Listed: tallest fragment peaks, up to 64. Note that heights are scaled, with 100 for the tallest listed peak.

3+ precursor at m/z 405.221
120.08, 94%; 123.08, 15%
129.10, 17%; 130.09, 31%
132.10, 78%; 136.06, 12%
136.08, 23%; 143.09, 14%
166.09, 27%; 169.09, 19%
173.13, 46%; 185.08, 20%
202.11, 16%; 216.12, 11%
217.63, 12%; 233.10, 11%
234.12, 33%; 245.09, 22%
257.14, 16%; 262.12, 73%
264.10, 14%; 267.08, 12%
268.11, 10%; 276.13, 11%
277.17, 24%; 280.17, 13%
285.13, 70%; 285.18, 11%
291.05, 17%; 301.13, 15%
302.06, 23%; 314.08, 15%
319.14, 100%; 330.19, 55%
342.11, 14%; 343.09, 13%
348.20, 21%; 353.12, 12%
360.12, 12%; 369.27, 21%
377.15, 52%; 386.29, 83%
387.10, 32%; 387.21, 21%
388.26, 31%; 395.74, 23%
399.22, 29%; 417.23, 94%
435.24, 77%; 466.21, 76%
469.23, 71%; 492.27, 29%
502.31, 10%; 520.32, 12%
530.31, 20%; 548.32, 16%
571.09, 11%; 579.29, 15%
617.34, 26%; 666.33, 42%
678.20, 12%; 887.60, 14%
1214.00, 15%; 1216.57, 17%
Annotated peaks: {"120.08": "Imm-F", "136.08": "Imm-Y", "301.13": "y2-H2O", "319.14": "y2", "330.19": "b3-H2O", "348.20": "b3", "399.22": "precursor-H2O+++", "417.23": "b4-H2O", "435.24": "b4", "466.21": "y3", "520.32": "a5", "530.31": "b5-H2O", "548.32": "b5", "579.29": "y4", "617.34": "b6-H2O", "666.33": "y5"}
Plausible peptides:
#1 HPLSISIFHY | 0.99
Theoretical neutral mass: 1212.6291 Da; Matched intensity: 38%; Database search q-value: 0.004; Protein: S-adenosylmethionine synthase isoform type-2 (MAT2A, P31153); Protein positions: 326-335; Species: Homo sapiens; Measured neutral mass: 1212.641 Da; Order not shown by the fragments: H1-L3, H9-Y10

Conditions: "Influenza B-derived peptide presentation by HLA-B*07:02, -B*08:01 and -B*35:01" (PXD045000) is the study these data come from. The sample originates from Homo sapiens. Sample details: strain: C1R.B*35:01; material: B-lymphoblastoid cells; genotype: transfected with HLA-B*35:01; treatment: uninfected; extract: HLA class I peptides immunopurified with W6/32 antibody; fraction: pool 2. Was there a digestion step? No, the peptides were measured without protease treatment. Instrument for these spectra: Q Exactive.